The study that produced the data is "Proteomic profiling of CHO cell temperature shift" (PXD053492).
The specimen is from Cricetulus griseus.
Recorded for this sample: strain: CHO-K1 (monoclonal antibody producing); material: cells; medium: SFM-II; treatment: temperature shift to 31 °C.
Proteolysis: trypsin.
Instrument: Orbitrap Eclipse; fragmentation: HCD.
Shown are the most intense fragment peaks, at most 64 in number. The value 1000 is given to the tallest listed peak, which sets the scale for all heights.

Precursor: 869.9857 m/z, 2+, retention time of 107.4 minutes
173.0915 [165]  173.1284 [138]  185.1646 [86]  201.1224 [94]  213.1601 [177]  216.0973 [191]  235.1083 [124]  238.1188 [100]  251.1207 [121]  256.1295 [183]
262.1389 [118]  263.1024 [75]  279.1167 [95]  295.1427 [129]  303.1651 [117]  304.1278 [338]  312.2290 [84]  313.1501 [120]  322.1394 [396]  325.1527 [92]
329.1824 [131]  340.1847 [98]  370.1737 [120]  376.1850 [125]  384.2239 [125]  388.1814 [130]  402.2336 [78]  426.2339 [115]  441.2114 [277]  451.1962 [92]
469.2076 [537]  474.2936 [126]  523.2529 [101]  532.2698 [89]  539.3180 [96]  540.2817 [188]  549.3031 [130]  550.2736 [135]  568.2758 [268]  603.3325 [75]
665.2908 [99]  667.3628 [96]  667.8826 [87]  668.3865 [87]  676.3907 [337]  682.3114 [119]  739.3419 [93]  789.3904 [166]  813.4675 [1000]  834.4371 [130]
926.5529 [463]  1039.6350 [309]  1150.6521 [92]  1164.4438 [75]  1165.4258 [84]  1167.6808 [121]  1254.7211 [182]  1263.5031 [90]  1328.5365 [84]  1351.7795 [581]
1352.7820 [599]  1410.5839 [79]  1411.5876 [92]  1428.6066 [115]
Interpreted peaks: 262.1389 [y2], 474.2936 [y4], 603.3325 [y5], 813.4675 [y7], 926.5529 [y8], 1039.6350 [y9], 1254.7211 [y11], 1351.7795 [y12], 676.3907 [y12++], 173.0915 [b2], 388.1814 [b4], 667.8826 [y12-NH3++], 256.1295 [b3-H2O], 370.1737 [b4-H2O], 682.3114 [b7-H2O], 313.1501 [internal TNP], 329.1824 [internal SQL], 340.1847 [internal PLE], 426.2339 [internal PSQL], 539.3180 [internal PSQLL], 667.3628 [internal PLELVD], 668.3865 [y12-NH3++ 13C], 1352.7820 [y12 13C]
Proposed peptides:
1) ATTNPSQLLPLELVDK	confident, 99%
Formula: C77H131N19O26; Precursor mass error: +3.2 ppm; Backbone bonds with an ion: 9 of 15; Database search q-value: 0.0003; Protein match: U6 snRNA-associated Sm-like protein LSm5 (Lsm5, A0A8C2M8J4); Organism: Cricetulus griseus; Peptide ends: one end was not made by the enzyme